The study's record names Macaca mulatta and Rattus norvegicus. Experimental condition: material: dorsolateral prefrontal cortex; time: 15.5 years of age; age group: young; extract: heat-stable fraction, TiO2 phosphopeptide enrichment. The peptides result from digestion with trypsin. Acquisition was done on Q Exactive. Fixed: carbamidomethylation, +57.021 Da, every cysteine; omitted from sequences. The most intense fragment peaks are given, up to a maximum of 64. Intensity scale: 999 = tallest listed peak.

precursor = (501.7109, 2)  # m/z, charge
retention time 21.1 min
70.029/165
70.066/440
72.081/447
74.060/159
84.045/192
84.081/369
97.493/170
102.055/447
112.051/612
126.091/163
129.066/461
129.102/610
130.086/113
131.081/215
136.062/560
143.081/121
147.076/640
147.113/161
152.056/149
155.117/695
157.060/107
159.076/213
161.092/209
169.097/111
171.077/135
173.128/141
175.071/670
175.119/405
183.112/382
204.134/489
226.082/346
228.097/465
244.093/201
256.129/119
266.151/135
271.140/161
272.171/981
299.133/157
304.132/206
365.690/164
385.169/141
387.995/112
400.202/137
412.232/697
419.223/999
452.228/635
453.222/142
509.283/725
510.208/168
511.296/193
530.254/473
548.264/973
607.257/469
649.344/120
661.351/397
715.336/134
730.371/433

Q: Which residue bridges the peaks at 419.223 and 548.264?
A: For a gap of 129.041, the match is glutamate (E), with residue mass 129.043.

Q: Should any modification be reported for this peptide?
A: Yes, modified as follows: phosphorylation on S3.

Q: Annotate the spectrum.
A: {"419.22": "y4", "548.26": "y5", "175.07": "b2", "147.08": "a2", "129.10": "y1-H2O", "204.13": "y2", "530.25": "y5-H2O", "102.06": "Imm-E", "730.37": "y7-H3PO4", "661.35": "y6", "84.08": "Imm-K-NH3", "244.09": "b3-H3PO4", "84.05": "Imm-E-H2O", "365.69": "y7-H3PO4²⁺", "147.11": "y1", "130.09": "y1-NH3", "157.06": "b2-H2O"}

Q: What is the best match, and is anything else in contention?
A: {"SSS[Phospho]LESQGK": 0.95}

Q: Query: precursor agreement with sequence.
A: From the calculated m/z, 501.7106, an error of +0.6 ppm follows.

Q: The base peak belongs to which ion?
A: The ion at m/z 419.223 is y4, corresponding to the last 4 residues (SQGK), charge 1+.

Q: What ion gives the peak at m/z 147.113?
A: Peak at m/z 147.113, assigned y1: the last residue (K), charge 1+.

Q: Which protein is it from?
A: FERM domain containing 4A (FRMD4A, A0A1D5Q0R4, Macaca mulatta), residues 725 to 733; the same sequence is also encoded elsewhere (other genes: 3).